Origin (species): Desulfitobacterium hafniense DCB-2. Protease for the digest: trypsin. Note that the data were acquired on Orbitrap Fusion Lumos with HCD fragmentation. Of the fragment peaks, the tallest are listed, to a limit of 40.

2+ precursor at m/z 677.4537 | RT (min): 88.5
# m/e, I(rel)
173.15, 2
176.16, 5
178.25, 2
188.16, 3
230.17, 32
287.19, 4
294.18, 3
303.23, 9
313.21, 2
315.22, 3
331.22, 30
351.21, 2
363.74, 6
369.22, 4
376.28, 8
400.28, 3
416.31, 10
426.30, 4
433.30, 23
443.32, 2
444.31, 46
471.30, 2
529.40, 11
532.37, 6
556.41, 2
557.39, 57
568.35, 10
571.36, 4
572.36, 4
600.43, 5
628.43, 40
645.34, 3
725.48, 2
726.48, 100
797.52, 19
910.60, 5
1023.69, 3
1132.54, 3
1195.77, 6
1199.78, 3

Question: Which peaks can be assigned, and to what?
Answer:
- tag ion, 230.17
- internal PPV, 294.18
- a1, 303.23
- y4++, 315.22
- b1, 331.22
- internal PPVG, 351.21
- y5++, 363.74
- y1, 376.28
- a2, 416.31
- b2-H2O, 426.30
- y2, 433.30
- b2, 444.31
- a3, 529.40
- y3, 532.37
- b3, 557.39
- a4, 600.43
- b4, 628.43
- b5, 725.48
- y5, 726.48
- y6, 797.52
- y7, 910.60
- y8, 1023.69

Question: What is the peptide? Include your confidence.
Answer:
#1 (tmt)-TLLAPPVGK(tmt) | 99%

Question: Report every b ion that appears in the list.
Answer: b1, b2, b3, b4 and b5.

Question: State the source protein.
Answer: Putative formate dehydrogenase formation protein FdhE (Dhaf_4268, B8FUK3), residues 143 to 151.

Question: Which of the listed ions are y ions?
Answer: y1, y2, y3, y4, y5, y6, y7 and y8.